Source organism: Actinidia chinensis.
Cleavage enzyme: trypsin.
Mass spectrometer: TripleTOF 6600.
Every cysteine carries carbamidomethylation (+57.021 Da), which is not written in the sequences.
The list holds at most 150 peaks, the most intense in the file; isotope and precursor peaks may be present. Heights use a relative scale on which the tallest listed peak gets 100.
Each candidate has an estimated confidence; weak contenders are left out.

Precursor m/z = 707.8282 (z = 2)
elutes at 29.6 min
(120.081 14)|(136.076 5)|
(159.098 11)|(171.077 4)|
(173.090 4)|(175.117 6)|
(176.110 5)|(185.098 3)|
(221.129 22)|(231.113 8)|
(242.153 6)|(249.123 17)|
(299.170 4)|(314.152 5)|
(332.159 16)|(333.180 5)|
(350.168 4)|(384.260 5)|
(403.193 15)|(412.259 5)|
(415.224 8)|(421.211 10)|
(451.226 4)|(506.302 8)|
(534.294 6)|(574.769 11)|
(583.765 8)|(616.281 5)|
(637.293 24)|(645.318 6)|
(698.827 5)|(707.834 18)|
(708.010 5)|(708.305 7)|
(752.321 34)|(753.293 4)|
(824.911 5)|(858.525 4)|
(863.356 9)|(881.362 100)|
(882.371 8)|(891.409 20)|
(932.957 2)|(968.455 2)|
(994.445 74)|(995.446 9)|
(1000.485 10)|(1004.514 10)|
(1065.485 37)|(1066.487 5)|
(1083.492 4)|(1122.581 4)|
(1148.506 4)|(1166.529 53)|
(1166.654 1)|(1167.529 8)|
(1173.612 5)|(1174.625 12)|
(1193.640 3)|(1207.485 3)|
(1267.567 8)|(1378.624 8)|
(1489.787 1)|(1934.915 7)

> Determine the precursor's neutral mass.
Take the m/z, subtract 1.00728, multiply what remains by 2, and you get 1413.642 Da.

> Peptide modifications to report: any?
No.

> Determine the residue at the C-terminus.
R = arginine.

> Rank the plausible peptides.
#1 FTTALEDGEFER: high

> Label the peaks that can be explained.
mz,ion
120.081,immonium F
173.090,int TA
175.117,y1+
221.129,a2+
231.113,b2-H2O+
249.123,b2+
332.159,b3-H2O+
350.168,b3+
403.193,b4-H2O+
421.211,b4+
451.226,y3+
534.294,b5+
574.769,y10-H2O++
583.765,y10++
637.293,y5+
645.318,b6-H2O+
698.827,prec-H2O++
752.321,y6+
863.356,y7-H2O+
881.362,y7+
882.371,y7+ 13C
994.445,y8+
995.446,y8+ 13C
1065.485,y9+
1066.487,y9+ 13C
1148.506,y10-H2O+
1166.529,y10+
1167.529,y10+ 13C
1267.567,y11+